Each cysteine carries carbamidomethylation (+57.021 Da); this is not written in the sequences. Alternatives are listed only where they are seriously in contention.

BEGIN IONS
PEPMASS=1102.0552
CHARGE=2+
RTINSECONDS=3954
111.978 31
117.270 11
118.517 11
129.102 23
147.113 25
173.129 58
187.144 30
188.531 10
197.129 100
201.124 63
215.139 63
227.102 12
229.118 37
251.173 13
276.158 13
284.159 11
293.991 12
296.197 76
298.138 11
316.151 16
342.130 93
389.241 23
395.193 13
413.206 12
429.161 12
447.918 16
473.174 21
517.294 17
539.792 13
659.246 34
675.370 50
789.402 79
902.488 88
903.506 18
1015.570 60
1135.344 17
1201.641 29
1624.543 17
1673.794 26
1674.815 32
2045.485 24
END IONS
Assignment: LTVESPEDMWILNSAQLEK 0.99
Mods: none
Molecular formula: C97H155N23O33S
Share of listed intensity explained: 79%
Bond coverage: 11 of 18
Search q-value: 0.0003
From protein: Lipoprotein (TPE_0850, S6A389)
Residues: 85-103
Observed mass: 2202.096 Da
Annotated peaks: 147.11 [y1]; 276.16 [y2]; 389.24 [y3]; 517.29 [y4]; 675.37 [y6]; 789.40 [y7]; 902.49 [y8]; 1015.57 [y9]; 1201.64 [y10]; 1673.79 [y14]; 215.14 [b2]; 129.10 [y1-H2O]; 197.13 [b2-H2O]; 296.20 [b3-H2O]; 187.14 [a2]; 173.13 [TV-CO internal]; 201.12 [TV internal]; 227.10 [PE internal]; 229.12 [VE internal]; 298.14 [VES-H2O internal]; 316.15 [VES internal]; 342.13 [PED internal]; 429.16 [SPED internal]; 659.25 [PEDMW internal]

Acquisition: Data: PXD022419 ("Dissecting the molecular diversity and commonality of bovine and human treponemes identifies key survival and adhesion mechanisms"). Sample details: organism: Treponema pedis; material: cell pellet. Cleaved with trypsin. Instrument = Q Exactive.